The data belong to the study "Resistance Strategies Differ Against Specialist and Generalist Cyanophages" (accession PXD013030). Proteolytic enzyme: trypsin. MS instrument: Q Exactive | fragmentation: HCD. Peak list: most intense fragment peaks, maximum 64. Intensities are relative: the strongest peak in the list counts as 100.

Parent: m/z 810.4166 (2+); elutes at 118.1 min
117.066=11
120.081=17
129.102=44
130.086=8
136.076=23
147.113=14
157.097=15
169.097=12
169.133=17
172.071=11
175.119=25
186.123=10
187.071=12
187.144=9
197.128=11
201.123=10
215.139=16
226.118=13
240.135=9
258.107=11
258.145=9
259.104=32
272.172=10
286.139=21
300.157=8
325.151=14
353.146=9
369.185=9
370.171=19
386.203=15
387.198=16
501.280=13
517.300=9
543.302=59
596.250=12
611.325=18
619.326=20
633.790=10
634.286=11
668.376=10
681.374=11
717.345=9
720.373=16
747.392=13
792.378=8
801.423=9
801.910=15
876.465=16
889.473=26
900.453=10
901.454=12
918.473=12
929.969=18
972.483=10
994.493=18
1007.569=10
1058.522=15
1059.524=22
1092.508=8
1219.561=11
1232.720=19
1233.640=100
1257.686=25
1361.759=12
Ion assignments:
y1: 147.113
y4: 517.300
y6: 747.392
y10: 1233.640
y11++: 681.374
b2: 259.104
b3: 387.198
y1-H2O: 129.102
y1-NH3: 130.086
y2-H2O: 258.145
y3-H2O: 386.203
b3-H2O: 369.185
b3-NH3: 370.171
a1: 117.066
p-H2O++: 801.423
p-NH3++: 801.910
internal PEFITE: 717.345
F immonium: 120.081
Shortlist:
* (cam)-SNKPEFITEIQEK	0.35